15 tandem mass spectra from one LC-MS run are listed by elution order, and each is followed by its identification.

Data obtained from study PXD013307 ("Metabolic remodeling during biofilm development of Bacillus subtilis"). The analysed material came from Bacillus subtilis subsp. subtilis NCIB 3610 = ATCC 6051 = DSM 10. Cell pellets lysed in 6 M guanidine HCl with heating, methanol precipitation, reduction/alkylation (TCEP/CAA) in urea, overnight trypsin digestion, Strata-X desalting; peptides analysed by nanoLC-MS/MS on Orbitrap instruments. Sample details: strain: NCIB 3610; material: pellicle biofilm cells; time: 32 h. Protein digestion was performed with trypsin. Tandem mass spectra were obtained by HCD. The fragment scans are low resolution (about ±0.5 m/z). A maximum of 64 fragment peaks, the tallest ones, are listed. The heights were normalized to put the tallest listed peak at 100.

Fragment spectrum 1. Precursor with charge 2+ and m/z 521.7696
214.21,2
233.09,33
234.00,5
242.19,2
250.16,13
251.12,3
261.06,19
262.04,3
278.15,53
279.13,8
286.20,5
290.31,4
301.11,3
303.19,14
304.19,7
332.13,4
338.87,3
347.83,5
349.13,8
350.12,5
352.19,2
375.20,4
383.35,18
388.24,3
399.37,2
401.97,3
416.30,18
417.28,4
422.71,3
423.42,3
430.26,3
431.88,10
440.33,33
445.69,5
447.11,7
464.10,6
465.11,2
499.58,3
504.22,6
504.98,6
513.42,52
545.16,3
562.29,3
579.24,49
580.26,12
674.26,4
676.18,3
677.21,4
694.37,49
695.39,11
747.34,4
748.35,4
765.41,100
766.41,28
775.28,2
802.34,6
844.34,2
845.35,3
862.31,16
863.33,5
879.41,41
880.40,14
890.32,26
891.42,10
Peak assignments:
250.16,a2
261.06,b2-NH3
278.15,b2
286.20,y2-NH3
303.19,y2
332.13,b3-NH3
349.13,b3
383.35,y6 2+
416.30,y3
417.28,y3 iso1
440.33,y7 2+
447.11,b4-NH3
464.10,b4
465.11,b4 iso1
562.29,y4-NH3
579.24,y4
580.26,y4 iso1
694.37,y5
695.39,y5 iso1
747.34,y6-H2O
765.41,y6
766.41,y6 iso1
879.41,y7
880.40,y7 iso1
Peptide: YNADYIKR
Est. probability: 99%

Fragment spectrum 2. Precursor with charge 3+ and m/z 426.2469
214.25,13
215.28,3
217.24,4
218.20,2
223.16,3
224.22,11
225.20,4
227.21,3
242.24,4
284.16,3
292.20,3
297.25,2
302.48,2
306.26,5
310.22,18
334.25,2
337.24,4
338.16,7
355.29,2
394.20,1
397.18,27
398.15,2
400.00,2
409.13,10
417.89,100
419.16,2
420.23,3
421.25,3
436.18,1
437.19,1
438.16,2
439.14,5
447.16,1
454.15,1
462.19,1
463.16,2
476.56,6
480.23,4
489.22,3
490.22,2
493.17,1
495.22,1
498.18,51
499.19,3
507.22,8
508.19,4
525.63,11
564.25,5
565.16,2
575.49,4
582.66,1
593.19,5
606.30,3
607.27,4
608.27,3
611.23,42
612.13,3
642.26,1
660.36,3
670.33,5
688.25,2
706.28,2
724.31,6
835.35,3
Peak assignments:
214.25,b4 2+
227.21,b2
338.16,y2
397.18,b8-H2O 2+ or b8-NH3 2+
409.13,b4-H2O
525.63,y9 2+
564.25,y4
565.16,y4 iso1
Peptide: LLVTSAKPEYR
Est. probability: 90%

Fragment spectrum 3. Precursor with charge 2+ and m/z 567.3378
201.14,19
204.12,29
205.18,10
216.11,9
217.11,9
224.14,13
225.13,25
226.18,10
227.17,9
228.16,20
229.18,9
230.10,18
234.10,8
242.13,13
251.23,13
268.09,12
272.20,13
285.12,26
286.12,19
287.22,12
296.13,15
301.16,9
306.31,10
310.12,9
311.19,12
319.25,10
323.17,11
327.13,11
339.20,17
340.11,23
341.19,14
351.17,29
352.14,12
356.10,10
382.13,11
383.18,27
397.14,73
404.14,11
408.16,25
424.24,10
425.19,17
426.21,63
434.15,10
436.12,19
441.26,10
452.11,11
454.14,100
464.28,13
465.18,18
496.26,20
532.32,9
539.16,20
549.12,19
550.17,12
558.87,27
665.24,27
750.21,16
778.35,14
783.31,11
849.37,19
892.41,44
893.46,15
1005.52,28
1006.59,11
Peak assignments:
204.12,y2
224.14,b2-H2O
225.13,b2-NH3
242.13,b2
339.20,b3-NH3
351.17,y3
356.10,b3
441.26,a4
465.18,y4
665.24,y6
778.35,y7
892.41,y8
893.46,y8 iso1
1005.52,y9
1006.59,y9 iso1
Peptide: KLNLVTNFGK
Est. probability: 99%

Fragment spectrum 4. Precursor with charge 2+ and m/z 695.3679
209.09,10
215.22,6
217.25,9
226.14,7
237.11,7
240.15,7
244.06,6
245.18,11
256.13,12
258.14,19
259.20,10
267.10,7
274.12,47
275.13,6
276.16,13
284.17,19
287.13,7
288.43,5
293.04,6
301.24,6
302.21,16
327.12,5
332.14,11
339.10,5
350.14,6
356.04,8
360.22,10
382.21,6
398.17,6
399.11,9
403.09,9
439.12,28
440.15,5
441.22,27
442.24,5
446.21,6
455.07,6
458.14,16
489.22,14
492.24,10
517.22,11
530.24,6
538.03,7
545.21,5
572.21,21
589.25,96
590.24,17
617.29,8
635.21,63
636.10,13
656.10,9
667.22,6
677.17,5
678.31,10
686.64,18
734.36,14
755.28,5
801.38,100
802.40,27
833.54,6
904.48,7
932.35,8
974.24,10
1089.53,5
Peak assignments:
276.16,a2
403.09,b3
441.22,y4-NH3
442.24,y4-NH3 iso1
446.21,a4
458.14,y4
572.21,b5-NH3
589.25,b5
590.24,b5 iso1
617.29,y11 2+
686.64,p-H2O 2+
801.38,y7
802.40,y7 iso1
833.54,b7
904.48,a8
932.35,b8
Peptide: RFVADPFVPGER
Est. probability: 99%

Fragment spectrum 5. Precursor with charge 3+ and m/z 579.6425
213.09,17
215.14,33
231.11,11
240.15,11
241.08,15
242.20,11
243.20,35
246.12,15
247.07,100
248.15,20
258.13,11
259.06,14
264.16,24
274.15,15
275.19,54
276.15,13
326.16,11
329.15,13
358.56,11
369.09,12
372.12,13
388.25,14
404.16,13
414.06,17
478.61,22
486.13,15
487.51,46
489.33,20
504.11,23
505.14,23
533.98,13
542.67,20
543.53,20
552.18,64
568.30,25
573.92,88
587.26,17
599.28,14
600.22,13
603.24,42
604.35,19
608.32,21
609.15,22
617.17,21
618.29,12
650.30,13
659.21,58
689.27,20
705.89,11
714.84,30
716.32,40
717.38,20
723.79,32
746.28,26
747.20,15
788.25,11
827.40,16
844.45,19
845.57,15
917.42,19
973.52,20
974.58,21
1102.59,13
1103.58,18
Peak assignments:
258.13,y2-NH3
264.16,a2
275.19,y2
388.25,y3
404.16,b3-NH3
487.51,y8 2+
489.33,y4
504.11,b4-H2O
505.14,b4-NH3
552.18,y9 2+
573.92,p-H2O 3+
603.24,y5
604.35,y5 iso1
608.32,y10 2+
617.17,b5-H2O
659.21,y11 2+
716.32,y6
717.38,y6 iso1
723.79,y12 2+
746.28,b6-H2O
747.20,b6-H2O iso1
844.45,y7
973.52,y8
1102.59,y9
Peptide: QYETLEEQLNTLKK
Est. probability: 99%

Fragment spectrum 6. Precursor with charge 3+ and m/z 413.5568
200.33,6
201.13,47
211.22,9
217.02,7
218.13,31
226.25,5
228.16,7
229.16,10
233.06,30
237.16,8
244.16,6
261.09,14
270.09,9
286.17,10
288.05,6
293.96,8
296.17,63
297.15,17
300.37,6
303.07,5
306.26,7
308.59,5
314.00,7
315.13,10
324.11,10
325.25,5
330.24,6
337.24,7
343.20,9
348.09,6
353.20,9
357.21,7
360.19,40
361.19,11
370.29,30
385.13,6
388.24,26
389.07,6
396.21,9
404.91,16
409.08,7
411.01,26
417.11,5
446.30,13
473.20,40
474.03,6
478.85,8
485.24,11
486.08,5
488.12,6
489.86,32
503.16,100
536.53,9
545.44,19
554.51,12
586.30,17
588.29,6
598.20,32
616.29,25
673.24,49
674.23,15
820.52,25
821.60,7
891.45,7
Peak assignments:
233.06,a2
237.16,y4 2+
261.09,b2
286.17,y2-NH3
303.07,y2
337.24,y6 2+
343.20,y3-NH3
348.09,b3
360.19,y3
361.19,y3 iso1
411.01,y7 2+
446.30,y8 2+
473.20,y4
474.03,y4 iso1
489.86,y9 2+
545.44,y10-H2O 2+
554.51,y10 2+
586.30,y5
673.24,y6
674.23,y6 iso1
820.52,y7
821.60,y7 iso1
891.45,y8
Peptide: MESAFSLLGKR
Est. probability: 99%

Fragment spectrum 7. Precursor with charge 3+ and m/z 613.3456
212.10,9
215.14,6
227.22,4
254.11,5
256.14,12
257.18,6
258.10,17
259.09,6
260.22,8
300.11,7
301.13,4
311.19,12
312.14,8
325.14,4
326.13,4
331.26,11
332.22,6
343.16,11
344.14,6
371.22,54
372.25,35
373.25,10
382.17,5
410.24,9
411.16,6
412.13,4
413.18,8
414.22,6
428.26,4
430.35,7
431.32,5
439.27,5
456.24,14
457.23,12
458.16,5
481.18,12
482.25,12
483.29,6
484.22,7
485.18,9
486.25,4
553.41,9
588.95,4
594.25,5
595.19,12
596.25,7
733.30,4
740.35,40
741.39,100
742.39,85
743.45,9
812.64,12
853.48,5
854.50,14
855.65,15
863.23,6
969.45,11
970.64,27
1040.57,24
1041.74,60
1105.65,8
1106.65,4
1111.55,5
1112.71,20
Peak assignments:
215.14,b2
254.11,b3-H2O
260.22,y2
343.16,y7 2+
484.22,b10 2+
553.41,y11 2+
588.95,y12 2+
812.64,y17 2+
863.23,y18 2+
1105.65,y11
1106.65,y11 iso1
Peptide: LTGTSMAAPHVSGALALIK
Est. probability: 90%

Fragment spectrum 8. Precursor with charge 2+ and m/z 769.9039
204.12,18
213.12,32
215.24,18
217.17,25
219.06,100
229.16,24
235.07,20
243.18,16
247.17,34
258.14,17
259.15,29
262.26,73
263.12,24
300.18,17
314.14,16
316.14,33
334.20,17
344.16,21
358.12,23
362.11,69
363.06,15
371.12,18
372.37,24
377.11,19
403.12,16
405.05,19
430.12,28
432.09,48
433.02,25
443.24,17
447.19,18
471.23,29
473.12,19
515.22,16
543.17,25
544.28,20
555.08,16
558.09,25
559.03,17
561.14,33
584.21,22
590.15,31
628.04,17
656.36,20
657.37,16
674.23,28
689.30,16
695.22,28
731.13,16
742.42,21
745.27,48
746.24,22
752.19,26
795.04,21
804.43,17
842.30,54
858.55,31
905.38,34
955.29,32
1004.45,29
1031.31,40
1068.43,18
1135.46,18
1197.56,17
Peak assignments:
213.12,b2
314.14,a3
377.11,y3-H2O
443.24,a4
471.23,b4
558.09,y4
584.21,b5
695.22,y5
842.30,y6
955.29,y7
1068.43,y8
1197.56,y9
Peptide: IVEELLFHYGYR
Est. probability: 90%

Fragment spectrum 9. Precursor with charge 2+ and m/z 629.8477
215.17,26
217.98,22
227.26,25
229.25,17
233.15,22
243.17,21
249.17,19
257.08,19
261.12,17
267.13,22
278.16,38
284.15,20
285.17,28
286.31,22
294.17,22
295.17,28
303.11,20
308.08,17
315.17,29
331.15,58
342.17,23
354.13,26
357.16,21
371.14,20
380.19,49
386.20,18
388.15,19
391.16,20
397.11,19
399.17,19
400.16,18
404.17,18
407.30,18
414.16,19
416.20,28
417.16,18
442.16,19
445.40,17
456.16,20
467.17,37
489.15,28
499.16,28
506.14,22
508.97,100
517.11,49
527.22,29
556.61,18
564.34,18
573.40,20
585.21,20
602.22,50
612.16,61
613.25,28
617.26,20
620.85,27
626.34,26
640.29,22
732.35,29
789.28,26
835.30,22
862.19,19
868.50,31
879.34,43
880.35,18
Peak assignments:
215.17,a2
243.17,b2
261.12,y2-NH3
278.16,y2
380.19,b3
391.16,y3
506.14,y4
508.97,y8 2+
527.22,b4
573.40,y9 2+
620.85,p-H2O 2+
640.29,b5
732.35,y6
868.50,b7
879.34,y7
880.35,y7 iso1
Peptide: IEHFLLDIMK
Est. probability: 99%

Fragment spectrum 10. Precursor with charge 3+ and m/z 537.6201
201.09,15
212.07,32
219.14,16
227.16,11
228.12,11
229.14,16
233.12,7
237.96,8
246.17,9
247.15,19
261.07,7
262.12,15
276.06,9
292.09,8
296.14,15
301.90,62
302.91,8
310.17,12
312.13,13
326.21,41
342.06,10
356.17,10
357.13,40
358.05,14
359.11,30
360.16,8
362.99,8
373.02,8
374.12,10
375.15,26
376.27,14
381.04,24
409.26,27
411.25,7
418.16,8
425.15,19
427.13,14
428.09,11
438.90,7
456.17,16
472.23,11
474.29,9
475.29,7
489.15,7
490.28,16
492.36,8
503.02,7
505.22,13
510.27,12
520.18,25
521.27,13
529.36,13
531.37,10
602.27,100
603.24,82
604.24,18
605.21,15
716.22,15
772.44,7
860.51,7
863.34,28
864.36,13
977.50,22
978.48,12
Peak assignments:
219.14,a2
229.14,y2-NH3 or b2-H2O
246.17,y2
247.15,b2
301.90,y5 2+
356.17,y3-H2O
357.13,y3-NH3
358.05,y3-NH3 iso1
374.12,y3
411.25,b7-H2O 2+
456.17,b4-H2O
474.29,b4
505.22,y4
602.27,y5
772.44,y7
Peptide: VFVQMFSGIPMQVK
Est. probability: 99%

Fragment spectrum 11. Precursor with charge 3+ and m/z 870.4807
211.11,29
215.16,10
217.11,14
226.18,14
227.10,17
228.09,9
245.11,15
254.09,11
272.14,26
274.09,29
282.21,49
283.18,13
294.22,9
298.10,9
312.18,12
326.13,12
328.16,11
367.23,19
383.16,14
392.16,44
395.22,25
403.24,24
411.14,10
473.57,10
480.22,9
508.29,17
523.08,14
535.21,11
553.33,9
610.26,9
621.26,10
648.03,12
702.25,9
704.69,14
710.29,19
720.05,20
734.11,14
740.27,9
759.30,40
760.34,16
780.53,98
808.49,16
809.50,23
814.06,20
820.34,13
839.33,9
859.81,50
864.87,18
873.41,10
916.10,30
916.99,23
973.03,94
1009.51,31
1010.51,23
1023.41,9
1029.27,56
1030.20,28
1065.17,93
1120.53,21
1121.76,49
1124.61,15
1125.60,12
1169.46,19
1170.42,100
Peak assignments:
254.09,b3-H2O
272.14,b3
274.09,y2
403.24,y3
553.33,b6
702.25,y6
740.27,y13 2+
759.30,y7
760.34,y7 iso1
780.53,y21 3+
814.06,y22 3+
859.81,y15 2+
916.10,y16 2+
1009.51,y9
1010.51,y9 iso1
1029.27,y18 2+
1124.61,y10
1125.60,y10 iso1
Peptide: GLTPLAILLTHAHFDHIGALDEVR
Est. probability: 99%

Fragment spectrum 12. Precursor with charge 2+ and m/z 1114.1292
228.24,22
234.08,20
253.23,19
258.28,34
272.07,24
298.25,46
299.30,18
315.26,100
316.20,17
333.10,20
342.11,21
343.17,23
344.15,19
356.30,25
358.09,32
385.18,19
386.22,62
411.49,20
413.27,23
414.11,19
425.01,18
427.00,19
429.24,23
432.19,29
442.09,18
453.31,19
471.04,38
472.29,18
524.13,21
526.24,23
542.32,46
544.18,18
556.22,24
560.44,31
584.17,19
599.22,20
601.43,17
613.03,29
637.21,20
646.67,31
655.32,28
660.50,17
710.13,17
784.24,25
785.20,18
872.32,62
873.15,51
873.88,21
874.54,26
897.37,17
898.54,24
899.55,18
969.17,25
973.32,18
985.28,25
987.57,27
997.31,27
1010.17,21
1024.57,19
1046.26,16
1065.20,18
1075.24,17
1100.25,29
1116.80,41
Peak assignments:
234.08,y2
298.25,b3
333.10,y3
411.49,b4
432.19,y4
526.24,b5
560.44,y5
637.21,b6-H2O
655.32,b6
Peptide: IAILDEIDSGLDIDALKVVSK
Est. probability: 90%

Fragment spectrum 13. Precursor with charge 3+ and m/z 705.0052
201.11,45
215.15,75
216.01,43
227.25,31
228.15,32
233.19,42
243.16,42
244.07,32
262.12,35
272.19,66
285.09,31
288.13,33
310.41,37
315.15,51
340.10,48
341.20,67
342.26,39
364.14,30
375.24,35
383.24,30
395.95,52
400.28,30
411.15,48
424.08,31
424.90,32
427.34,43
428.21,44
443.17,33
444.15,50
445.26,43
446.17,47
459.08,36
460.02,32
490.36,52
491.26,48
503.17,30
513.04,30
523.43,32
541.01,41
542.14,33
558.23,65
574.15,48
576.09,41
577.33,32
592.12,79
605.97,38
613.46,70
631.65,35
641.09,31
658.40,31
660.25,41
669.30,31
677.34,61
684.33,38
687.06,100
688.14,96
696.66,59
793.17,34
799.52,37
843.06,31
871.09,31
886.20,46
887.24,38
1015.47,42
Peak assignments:
201.11,b2
315.15,b3
428.21,b4
613.46,y10 2+
684.33,y5
886.20,y7
1015.47,y8
Peptide: SLNILDMTPLEAMNEMYK
Est. probability: 99%

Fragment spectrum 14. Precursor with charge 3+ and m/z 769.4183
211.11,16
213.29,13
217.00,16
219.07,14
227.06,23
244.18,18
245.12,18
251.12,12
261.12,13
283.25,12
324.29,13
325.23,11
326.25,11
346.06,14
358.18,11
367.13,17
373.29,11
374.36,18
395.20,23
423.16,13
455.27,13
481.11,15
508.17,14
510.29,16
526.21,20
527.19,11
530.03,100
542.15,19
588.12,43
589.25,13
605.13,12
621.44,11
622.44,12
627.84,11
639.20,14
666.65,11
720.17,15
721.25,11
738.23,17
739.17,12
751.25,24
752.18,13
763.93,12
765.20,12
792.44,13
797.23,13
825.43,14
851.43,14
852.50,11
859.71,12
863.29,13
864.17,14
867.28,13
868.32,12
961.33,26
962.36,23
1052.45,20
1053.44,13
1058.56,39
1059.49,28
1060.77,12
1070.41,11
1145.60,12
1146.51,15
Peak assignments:
217.00,a2 or y2-NH3
245.12,b2
508.17,b5-H2O
526.21,b5
530.03,y10 2+
588.12,y6
589.25,y6 iso1
639.20,b6
738.23,b7
751.25,y7
752.18,y7 iso1
851.43,b8
864.17,y8
961.33,y9
1058.56,y10
1059.49,y10 iso1
1145.60,y11
Peptide: EDAPLIVLFYSPPLYPAVSSK
Est. probability: 99%

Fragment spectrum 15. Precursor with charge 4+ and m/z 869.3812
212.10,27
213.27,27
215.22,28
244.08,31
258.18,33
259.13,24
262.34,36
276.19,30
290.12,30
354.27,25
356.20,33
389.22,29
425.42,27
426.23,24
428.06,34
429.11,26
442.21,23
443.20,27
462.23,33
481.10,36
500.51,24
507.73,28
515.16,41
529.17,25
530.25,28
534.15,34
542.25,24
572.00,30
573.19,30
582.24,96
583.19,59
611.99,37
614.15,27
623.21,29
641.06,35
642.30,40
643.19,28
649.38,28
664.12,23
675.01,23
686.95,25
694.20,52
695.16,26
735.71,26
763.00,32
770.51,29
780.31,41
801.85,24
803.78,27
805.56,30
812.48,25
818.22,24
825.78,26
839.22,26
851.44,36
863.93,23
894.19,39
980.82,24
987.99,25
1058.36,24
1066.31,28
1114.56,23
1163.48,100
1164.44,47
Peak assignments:
212.10,b3-H2O
276.19,y2
443.20,a5
534.15,y4
542.25,b6
582.24,y10 2+
623.21,b7-H2O
694.20,y5
695.16,y5 iso1
894.19,y7
1066.31,y9
1163.48,y10
1164.44,y10 iso1
Peptide: GTALQAVFQEMQAWADQFC(+57.02)EPGDTVC(+57.02)EEEK
Est. probability: 90%